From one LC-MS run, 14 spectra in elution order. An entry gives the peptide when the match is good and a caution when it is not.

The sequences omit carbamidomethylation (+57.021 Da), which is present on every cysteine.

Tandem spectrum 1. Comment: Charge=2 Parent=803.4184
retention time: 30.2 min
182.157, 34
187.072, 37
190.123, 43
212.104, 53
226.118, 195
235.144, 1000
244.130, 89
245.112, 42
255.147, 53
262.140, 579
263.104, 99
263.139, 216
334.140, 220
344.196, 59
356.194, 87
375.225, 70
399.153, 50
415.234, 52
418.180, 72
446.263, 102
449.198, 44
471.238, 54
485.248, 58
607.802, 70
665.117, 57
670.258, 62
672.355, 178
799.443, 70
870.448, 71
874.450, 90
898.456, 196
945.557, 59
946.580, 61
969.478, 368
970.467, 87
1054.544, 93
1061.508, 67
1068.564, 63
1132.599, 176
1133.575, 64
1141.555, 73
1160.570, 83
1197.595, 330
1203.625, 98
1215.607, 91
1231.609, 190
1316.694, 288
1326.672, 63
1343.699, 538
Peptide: YVGPEDRPFVALDK (confidence 90%)
Molecular formula: C74H112N18O22
Order taken from the database: Y1-V2, G3-D6, R7-F9, D13-K14
Fragment annotation: 235.144 = a2; 244.130 = y2-H2O; 245.112 = y2-NH3; 262.140 = y2; 263.139 = b2; 344.196 = int PFV; 375.225 = y3; 399.153 = int GPED; 415.234 = int PFVA; 446.263 = y4; 607.802 = b11-NH3^2+; 672.355 = y12^2+; 945.557 = y8; 1061.508 = b9; 1160.570 = b10; 1203.625 = a11; 1231.609 = b11; 1343.699 = y12

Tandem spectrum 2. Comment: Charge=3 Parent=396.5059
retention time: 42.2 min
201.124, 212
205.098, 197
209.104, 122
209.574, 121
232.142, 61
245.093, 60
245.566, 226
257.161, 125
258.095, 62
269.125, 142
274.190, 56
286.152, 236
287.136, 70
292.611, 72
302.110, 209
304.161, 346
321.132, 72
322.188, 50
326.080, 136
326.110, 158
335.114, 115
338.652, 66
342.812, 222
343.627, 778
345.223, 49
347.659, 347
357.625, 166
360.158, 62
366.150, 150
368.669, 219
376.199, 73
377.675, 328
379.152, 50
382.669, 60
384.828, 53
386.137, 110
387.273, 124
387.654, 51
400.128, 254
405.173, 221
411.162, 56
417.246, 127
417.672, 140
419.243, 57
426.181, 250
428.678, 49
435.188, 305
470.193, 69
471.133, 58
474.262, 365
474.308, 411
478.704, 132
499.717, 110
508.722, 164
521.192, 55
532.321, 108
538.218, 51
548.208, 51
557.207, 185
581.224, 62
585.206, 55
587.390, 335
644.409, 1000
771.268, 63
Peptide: GNFDLEGLER + a calcium ion in place of two protons (+37.947 Da) (site open) (confidence 90%)
Fragment annotation: 286.152 = y2-H2O; 287.136 = y2-NH3; 302.110 = b3-NH3; 304.161 = y2; 417.246 = y3; 426.181 = y7-H2O^2+; 435.188 = y7^2+; 474.262 = y4; 499.717 = y8-H2O^2+; 508.722 = y8^2+; 557.207 = a5; 585.206 = b5; 771.268 = b7

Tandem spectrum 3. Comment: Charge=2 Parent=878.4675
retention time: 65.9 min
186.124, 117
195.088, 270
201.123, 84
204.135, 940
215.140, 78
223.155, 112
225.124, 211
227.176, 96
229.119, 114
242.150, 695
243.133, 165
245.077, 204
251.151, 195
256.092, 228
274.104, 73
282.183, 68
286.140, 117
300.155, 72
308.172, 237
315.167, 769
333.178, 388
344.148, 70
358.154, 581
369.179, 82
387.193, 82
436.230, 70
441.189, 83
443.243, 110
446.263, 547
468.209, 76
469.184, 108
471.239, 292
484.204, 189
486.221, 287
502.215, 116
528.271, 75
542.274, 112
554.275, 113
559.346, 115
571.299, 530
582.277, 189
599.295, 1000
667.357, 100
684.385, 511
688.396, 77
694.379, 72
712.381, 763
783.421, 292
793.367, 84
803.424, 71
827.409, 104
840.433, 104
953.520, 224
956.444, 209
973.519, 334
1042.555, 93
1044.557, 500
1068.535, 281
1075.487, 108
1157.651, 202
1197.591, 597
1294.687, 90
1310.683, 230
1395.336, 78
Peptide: LQYGHIAGIDEILEGK (confidence 99%)
Molecular formula: C79H126N20O25
Order taken from the database: L1-Q2, Y3-G4, G15-K16
Fragment annotation: 186.124 = y2-H2O; 195.088 = int GH; 201.123 = int ID-CO; 204.135 = y2; 215.140 = int EI-CO; 223.155 = int HI-CO; 225.124 = b2-NH3; 227.176 = int IL; 229.119 = int ID; 242.150 = b2; 243.133 = int EI; 245.077 = int DE; 251.151 = int HI; 286.140 = int GID; 300.155 = int LEG; 308.172 = int GHI; 315.167 = y3-H2O; 333.178 = y3; 358.154 = int YGH; 446.263 = y4; 471.239 = int YGHI; 559.346 = y5; 571.299 = a5; 582.277 = b5-NH3; 599.295 = b5; 667.357 = y13-H2O^2+; 684.385 = a6; 688.396 = y6; 694.379 = b6-H2O; 712.381 = b6; 783.421 = b7; 803.424 = y7; 840.433 = b8; 953.520 = b9; 973.519 = y9; 1044.557 = y10; 1068.535 = b10; 1157.651 = y11; 1197.591 = b11; 1294.687 = y12; 1310.683 = b12

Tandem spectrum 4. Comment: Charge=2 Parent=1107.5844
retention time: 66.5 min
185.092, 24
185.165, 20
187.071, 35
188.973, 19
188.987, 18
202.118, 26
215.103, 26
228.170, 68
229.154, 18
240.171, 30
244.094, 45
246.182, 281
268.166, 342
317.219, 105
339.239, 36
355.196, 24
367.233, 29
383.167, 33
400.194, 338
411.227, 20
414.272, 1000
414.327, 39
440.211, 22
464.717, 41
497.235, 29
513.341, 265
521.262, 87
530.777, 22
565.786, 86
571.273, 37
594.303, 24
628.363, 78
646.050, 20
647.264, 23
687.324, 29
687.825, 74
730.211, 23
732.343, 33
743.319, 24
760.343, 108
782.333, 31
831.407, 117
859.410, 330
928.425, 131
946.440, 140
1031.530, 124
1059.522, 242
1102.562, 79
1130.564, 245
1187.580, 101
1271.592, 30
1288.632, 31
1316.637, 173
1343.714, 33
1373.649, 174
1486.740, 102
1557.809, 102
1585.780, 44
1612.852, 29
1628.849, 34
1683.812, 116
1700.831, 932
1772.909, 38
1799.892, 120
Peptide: RGADSCLVSIAGEGLVDVPAVK isolated at M+1 (confidence 99%)
Molecular formula: C94H161N27O32S
Order taken from the database: R1-D4, S5-C6, V21-K22
Fragment annotation: 187.071 = int AD; 215.103 = int VD; 228.170 = y2-H2O; 229.154 = y2-NH3; 244.094 = int GAD; 246.182 = y2; 268.166 = int VPA; 317.219 = y3; 367.233 = int VPAV; 383.167 = b4-NH3; 400.194 = b4; 411.227 = int VDVP; 414.272 = y4; 513.341 = y5; 565.786 = b11^2+; 594.303 = b12^2+; 628.363 = y6; 647.264 = b6; 687.324 = b14^2+; 687.825 = b14^2+ iso1; 732.343 = a7; 743.319 = b7-NH3; 760.343 = b7; 859.410 = b8; 928.425 = b9-H2O; 946.440 = b9; 1031.530 = a10; 1059.522 = b10; 1102.562 = a11; 1130.564 = b11; 1187.580 = b12; 1288.632 = a13; 1316.637 = b13; 1373.649 = b14; 1486.740 = b15; 1557.809 = a16; 1585.780 = b16; 1683.812 = b17-NH3; 1700.831 = b17; 1799.892 = b18

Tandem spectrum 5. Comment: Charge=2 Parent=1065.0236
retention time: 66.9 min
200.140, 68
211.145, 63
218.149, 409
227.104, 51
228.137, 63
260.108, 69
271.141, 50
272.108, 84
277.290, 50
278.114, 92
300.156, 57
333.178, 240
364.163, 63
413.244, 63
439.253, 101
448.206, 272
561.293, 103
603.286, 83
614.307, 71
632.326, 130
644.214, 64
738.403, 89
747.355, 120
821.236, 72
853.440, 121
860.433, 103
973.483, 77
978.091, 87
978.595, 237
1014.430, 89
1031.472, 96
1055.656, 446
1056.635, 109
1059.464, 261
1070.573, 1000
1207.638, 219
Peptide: GTMQGGYNIHPLIDALDDAK (confidence 90%)
Molecular formula: C92H145N25O31S
Order taken from the database: G1-I9, P11-L12, A19-K20
Fragment annotation: 200.140 = y2-H2O; 211.145 = int PL; 218.149 = y2; 228.137 = int NI; 260.108 = int MQ; 272.108 = b3-H2O; 278.114 = int YN; 300.156 = int IDA; 333.178 = y3; 413.244 = int LIDA; 439.253 = int PLID; 448.206 = y4; 561.293 = y5; 614.307 = y6-H2O; 632.326 = y6; 747.355 = y7; 860.433 = y8; 1031.472 = a10; 1059.464 = b10; 1070.573 = y10; 1207.638 = y11

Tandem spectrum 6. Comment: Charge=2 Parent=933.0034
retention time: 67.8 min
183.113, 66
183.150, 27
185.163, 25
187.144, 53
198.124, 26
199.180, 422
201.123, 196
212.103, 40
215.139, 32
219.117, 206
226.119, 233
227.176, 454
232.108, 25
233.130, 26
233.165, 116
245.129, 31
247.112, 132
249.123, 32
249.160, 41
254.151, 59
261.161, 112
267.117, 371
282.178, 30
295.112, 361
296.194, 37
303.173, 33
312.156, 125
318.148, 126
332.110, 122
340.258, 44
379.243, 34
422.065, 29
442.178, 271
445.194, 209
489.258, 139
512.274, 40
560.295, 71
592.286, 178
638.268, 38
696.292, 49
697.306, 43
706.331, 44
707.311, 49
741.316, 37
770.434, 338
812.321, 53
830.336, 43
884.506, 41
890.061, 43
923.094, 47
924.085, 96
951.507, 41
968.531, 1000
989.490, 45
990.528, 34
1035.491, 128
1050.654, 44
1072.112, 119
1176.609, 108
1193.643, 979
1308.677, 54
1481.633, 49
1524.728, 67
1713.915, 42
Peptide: LILSEDPQPTPLAWQR isolated at M+1 (confidence 99%)
Molecular formula: C85H134N22O25
Order taken from the database: S4-E5, P7-Q8, P9-T10, P11-L12, Q15-R16
Fragment annotation: 183.113 = int LS-H2O; 198.124 = int PQ-CO; 199.180 = a2; 201.123 = int LS; 226.119 = int PQ; 227.176 = b2; 303.173 = y2; 332.110 = int SED; 340.258 = b3; 445.194 = int LSED; 489.258 = y3; 560.295 = y4; 770.434 = y6; 951.507 = y8-NH3; 968.531 = y8; 1176.609 = y10-NH3; 1193.643 = y10; 1308.677 = y11; 1524.728 = y13

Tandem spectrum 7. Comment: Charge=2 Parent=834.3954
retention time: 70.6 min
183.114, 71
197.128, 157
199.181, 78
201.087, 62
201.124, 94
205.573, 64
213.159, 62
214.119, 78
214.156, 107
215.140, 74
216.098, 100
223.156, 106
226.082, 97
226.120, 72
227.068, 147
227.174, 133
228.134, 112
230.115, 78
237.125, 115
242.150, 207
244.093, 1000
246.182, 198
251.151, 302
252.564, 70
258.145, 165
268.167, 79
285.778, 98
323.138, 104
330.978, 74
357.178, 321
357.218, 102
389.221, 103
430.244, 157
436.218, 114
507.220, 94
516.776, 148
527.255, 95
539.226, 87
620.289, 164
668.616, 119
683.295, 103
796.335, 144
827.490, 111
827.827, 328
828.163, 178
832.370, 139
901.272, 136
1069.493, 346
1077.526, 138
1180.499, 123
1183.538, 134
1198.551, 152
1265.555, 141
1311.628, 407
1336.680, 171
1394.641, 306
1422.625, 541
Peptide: DQLLENLQEGMEVK, carrying a sodium ion in place of a proton (+21.982 Da) at an undetermined site (confidence 40%)
Fragment annotation: 216.098 = a2; 226.082 = b2-H2O; 227.068 = b2-NH3; 244.093 = b2; 246.182 = y2; 357.178 = b3; 357.218 = y3-H2O; 507.220 = int NLQE(+21.98); 1069.493 = y9; 1198.551 = y10; 1311.628 = y11; 1422.625 = b12

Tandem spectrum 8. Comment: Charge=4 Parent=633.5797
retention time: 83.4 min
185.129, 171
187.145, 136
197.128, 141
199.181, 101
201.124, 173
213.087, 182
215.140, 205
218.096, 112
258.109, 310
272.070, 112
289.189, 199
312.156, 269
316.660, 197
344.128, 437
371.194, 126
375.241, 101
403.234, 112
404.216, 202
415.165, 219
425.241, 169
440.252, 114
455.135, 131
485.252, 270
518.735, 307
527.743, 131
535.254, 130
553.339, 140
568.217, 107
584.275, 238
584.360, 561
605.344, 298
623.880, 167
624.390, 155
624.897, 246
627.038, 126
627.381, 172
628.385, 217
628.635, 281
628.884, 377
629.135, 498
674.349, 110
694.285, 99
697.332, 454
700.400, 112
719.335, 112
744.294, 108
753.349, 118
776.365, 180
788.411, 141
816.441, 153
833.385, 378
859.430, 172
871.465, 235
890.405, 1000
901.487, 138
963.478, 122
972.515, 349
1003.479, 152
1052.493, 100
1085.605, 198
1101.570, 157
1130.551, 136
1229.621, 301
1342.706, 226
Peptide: GAELANSFKPDVIIALGGGSPMDAAK isolated at M+2 (confidence 90%)
Molecular formula: C111H181N29O36S
Order taken from the database: G1-E3, A5-D11, I14-A15, A24-K26
Fragment annotation: 201.124 = y2-NH3; 258.109 = b3; 289.189 = y3; 312.156 = int PDV; 316.660 = y6^2+; 344.128 = int PMD; 371.194 = b4; 404.216 = y4; 415.165 = int PMDA; 425.241 = int PDVI; 440.252 = int KPDV; 535.254 = y5; 719.335 = y7; 776.365 = y8; 833.385 = y9; 890.405 = y10; 1003.479 = y11; 1130.551 = b11; 1229.621 = b12; 1342.706 = b13

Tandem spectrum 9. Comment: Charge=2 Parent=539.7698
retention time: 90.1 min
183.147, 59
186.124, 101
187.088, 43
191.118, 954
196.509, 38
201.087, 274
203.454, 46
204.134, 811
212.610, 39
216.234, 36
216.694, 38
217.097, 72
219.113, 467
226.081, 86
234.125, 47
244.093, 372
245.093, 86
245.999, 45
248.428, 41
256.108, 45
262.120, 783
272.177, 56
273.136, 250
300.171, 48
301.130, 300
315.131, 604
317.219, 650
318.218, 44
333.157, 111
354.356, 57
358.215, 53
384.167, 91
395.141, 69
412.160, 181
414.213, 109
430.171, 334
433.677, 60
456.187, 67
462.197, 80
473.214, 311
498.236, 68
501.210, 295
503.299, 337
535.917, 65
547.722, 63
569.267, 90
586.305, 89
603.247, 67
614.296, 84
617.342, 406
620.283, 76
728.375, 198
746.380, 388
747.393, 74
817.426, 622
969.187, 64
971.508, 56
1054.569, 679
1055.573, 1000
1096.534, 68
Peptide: (+43.01)-AFAENWLGK (confidence 85%)
Molecular formula: C50H71N13O14
Order taken from the database: A1-F2, G8-K9
Fragment annotation: 186.124 = y2-H2O; 204.134 = y2; 234.125 = a2; 262.120 = b2; 315.131 = int AEN; 317.219 = y3; 333.157 = b3; 412.160 = int ENW-H2O; 414.213 = int NWL; 430.171 = int ENW; 462.197 = b4; 501.210 = int AENW; 503.299 = y4; 617.342 = y5; 728.375 = y6-H2O; 746.380 = y6; 817.426 = y7

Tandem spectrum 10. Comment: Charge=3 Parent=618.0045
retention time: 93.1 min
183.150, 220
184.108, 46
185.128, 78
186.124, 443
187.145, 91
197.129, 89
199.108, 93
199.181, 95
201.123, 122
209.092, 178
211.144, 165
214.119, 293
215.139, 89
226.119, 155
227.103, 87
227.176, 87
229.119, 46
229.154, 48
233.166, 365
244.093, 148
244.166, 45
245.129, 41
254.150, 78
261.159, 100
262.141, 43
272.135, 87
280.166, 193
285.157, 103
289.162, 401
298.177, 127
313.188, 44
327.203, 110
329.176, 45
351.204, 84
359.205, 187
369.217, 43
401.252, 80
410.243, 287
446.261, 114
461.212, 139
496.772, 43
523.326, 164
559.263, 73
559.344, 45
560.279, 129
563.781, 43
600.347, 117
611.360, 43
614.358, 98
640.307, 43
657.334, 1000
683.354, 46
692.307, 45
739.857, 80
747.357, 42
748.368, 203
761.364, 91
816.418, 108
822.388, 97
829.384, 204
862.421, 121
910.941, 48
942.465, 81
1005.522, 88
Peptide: NVLTIPLSALGDPVGDNR isolated at M+1 (confidence 90%)
Molecular formula: C80H135N23O27
Order taken from the database: N1-V2, T4-A9, G11-D12, G15-D16, N17-R18
Fragment annotation: 183.150 = int IP-CO; 185.128 = int AL; 186.124 = a2; 187.145 = int LT-CO; 197.129 = int PV; 201.123 = int LS; 211.144 = int IP; 214.119 = b2; 215.139 = int LT; 254.150 = int PVG; 272.135 = y2-NH3; 280.166 = int PLS-H2O; 289.162 = y2; 298.177 = int PLS; 327.203 = b3; 369.217 = int PLSA; 410.243 = b4-H2O; 461.212 = y4; 523.326 = b5-H2O; 560.279 = y5; 640.307 = y6-NH3; 657.334 = y6; 829.384 = y8; 942.465 = y9

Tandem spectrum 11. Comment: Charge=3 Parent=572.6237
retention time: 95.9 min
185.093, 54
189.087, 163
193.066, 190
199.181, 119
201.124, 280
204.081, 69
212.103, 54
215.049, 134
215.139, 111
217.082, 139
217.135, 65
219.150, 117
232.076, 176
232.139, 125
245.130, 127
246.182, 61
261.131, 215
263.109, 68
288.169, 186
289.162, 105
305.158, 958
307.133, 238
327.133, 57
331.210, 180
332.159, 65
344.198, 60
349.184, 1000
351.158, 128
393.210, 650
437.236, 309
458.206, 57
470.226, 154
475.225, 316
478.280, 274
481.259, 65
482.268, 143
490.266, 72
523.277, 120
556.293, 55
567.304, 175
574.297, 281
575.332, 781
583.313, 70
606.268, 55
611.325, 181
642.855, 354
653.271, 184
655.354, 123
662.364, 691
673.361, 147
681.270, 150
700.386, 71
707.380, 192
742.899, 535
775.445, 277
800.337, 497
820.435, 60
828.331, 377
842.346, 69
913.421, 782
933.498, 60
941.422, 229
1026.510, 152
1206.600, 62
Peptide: ACAEAGVFLISPFVGR + a sodium ion in place of a proton (+21.982 Da) (site open) (confidence 90%)
Fragment annotation: 204.081 = a2; 232.076 = b2; 232.139 = y2; 288.169 = y5^2+; 331.210 = y3; 332.159 = int SPF; 344.198 = int PFV; 478.280 = y4; 575.332 = y5; 653.271 = a7; 662.364 = y6; 681.270 = b7; 707.380 = y13^2+; 742.899 = y14^2+; 775.445 = y7; 800.337 = a8; 828.331 = b8; 913.421 = a9; 941.422 = b9

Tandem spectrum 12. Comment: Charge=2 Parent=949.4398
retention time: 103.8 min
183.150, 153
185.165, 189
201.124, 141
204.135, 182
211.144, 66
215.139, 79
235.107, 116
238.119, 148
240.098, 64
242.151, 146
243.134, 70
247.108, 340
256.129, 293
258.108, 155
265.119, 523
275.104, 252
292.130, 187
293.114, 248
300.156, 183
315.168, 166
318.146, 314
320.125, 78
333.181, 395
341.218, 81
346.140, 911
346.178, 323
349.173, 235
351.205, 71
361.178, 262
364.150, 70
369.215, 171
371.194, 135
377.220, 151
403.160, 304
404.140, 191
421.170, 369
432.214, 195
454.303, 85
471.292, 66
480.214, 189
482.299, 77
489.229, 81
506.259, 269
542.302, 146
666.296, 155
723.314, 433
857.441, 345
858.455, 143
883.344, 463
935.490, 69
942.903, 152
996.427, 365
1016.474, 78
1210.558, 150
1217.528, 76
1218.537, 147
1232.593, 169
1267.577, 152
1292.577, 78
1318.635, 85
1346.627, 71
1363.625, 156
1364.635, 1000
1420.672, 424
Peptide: EYAGIPGTLLCGWMSDK (confidence 45%); alternatively EYAGIPGTLICGWMSDK (confidence 45%)
Fragment annotation (best match): 183.150 = int IP-CO; 211.144 = int IP; 215.139 = int TL; 235.107 = int YA; 238.119 = int PGT-H2O; 242.151 = int AGI; 256.129 = int PGT; 265.119 = a2; 275.104 = b2-H2O; 292.130 = int YAG; 293.114 = b2; 346.140 = b3-H2O; 349.173 = y3; 364.150 = b3; 369.215 = int IPGT; 403.160 = b4-H2O; 404.140 = int CGW; 421.170 = b4; 480.214 = y4; 482.299 = int PGTLL; 666.296 = y5; 723.314 = y6; 883.344 = y7; 996.427 = y8; 1210.558 = y10; 1232.593 = b12; 1267.577 = y11; 1346.627 = y12-H2O; 1364.635 = y12

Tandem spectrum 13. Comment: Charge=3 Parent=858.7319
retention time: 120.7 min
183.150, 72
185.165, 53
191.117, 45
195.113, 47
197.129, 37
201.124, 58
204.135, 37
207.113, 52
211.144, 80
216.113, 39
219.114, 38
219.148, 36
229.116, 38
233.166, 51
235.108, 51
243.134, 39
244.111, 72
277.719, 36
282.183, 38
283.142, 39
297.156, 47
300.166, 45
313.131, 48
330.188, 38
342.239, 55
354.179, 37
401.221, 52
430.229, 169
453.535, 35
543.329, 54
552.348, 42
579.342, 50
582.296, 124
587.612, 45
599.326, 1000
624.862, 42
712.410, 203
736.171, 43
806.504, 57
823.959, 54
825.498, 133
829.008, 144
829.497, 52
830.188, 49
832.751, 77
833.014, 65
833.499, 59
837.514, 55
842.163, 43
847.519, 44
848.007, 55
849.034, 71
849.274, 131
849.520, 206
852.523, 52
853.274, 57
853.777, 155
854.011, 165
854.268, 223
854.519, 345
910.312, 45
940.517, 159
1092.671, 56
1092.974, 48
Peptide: GWSFFNEEM(+15.99)NEFVDLLPAQQR isolated at M+1 (confidence 85%)
Molecular formula: C116H165N29O36S
Order taken from the database: G1-W2, S3-V13, P17-R21
Fragment annotation: 216.113 = a2; 244.111 = b2; 282.183 = int LPA; 297.156 = int PAQ; 300.166 = y5^2+; 313.131 = b3-H2O; 582.296 = y5-NH3; 599.326 = y5; 712.410 = y6; 825.498 = y7; 940.517 = y8

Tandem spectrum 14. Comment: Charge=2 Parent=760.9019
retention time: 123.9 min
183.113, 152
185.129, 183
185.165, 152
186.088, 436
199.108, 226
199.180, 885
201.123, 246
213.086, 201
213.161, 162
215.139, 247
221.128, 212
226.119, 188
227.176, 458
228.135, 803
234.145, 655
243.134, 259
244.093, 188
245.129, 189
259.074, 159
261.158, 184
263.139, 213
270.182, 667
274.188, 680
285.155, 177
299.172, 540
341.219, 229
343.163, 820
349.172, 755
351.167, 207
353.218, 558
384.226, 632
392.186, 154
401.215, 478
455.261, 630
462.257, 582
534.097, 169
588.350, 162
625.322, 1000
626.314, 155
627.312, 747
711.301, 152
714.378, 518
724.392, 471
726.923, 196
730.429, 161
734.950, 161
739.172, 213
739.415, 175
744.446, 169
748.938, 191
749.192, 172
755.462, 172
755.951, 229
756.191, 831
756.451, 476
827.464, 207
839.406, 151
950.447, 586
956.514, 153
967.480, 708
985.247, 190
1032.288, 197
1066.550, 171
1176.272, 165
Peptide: (+43.01)-LINAVQDVYLDSK (confidence 85%)
Molecular formula: C67H109N17O23
Order taken from the database: L1-I2, S12-K13
Fragment annotation: 234.145 = y2; 270.182 = b2; 285.155 = int NAV; 299.172 = int INA; 343.163 = int VQD; 349.172 = y3; 384.226 = b3; 455.261 = b4; 462.257 = y4; 625.322 = y5; 626.314 = y11^2+; 724.392 = y6; 839.406 = y7; 950.447 = y8-NH3; 967.480 = y8; 1066.550 = y9

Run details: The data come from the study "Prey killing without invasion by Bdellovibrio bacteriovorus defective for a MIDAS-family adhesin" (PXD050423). Proteomics of empty E. coli prey bdelloplasts left after predation by a Bdellovibrio bacteriovorus mutant lacking the MIDAS adhesin gene bd0875. The aim was to show that predator proteins secreted during failed invasion remain in the dead prey. A single enriched sample was analysed. Proteins were subjected to digestion with trypsin. MS2 spectra: HCD, acquired on Q Exactive.